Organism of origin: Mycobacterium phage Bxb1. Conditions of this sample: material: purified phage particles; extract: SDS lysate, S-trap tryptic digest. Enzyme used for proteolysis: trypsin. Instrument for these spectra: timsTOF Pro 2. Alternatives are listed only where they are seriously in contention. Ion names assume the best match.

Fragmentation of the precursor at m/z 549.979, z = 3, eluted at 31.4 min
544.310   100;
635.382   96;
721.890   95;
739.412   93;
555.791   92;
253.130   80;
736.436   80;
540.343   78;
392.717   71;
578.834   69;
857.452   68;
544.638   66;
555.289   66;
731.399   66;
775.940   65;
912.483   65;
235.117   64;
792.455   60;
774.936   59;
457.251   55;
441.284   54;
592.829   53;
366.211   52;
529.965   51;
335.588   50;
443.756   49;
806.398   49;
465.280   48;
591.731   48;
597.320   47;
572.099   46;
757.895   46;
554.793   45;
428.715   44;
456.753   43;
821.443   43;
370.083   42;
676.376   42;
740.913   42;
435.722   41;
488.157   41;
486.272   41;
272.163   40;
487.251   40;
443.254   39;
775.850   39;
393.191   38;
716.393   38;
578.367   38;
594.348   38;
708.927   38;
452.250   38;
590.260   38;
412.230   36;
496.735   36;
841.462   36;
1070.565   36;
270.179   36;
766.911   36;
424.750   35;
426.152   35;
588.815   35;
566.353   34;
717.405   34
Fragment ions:
- y2 +PH, 253.13
- y3 +I, 366.21
- y4 +V, 465.28
- y5 +I, 578.37
- y6 +G, 635.38
- y7 +T, 736.44
- y11++, 554.79
- y14++ +QKI, 739.41
- y15++ +A, 774.94
- b5, 540.34
- b7++ +PM(+15.99), 392.72
- b8 +G, 841.46
- b9 +A, 912.48
- b9++, 456.75
- b11 +TG, 1070.57
- y2-H2O, 235.12
- b8-H2O++, 412.23
- parent-NH3+++, 544.31
- int. GIV, 270.18
- int. AQKI, 441.28
- int. KIPM(+15.99), 486.27
Hits:
#1 VAQKIPM(+15.99)GATGIVIPH (prob. 98%)
Chemical formula: C74H126N20O20S | Explained intensity: 38% | Bond coverage: 11 of 15 | Protein's organism: Mycobacterium phage